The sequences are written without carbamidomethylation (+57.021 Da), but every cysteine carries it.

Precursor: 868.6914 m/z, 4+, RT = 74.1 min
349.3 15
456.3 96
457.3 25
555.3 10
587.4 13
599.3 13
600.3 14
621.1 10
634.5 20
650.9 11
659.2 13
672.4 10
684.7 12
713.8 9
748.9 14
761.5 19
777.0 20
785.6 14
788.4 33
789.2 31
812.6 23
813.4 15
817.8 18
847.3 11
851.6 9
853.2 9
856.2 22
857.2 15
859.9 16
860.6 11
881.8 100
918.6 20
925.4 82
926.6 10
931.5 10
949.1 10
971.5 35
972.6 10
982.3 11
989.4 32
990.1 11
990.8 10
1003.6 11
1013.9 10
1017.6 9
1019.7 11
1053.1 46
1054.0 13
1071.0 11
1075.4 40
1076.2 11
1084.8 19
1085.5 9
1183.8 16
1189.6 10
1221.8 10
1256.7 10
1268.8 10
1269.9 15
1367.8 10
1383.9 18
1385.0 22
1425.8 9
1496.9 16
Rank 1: VITFIDELHTVVGAGASGEGAMDAGNMLKPMLAR [good]
Formula: C150H247N41O47S3 | Cleavages seen: 10 of 33 | Source protein: Chaperone protein ClpB (clpB, U1FBN0) | Species: Cutibacterium granulosum
Annotated peaks:
587.4  y5
788.4  y15++
853.2  y16++
881.8  y17++
925.4  y18++
989.4  y20++
1053.1  y22++
931.5  b8
1268.8  b11
1367.8  b12
684.7  b12++
777.0  b15++
812.6  b16++
856.2  b17++
949.1  b19++

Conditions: The sample was prepared from Cutibacterium granulosum DSM 20700. The enzyme used for digestion was trypsin. MS instrument: Orbitrap Fusion Lumos | fragmentation: CID. Fragments were measured at unit resolution, so match them within 0.5 m/z.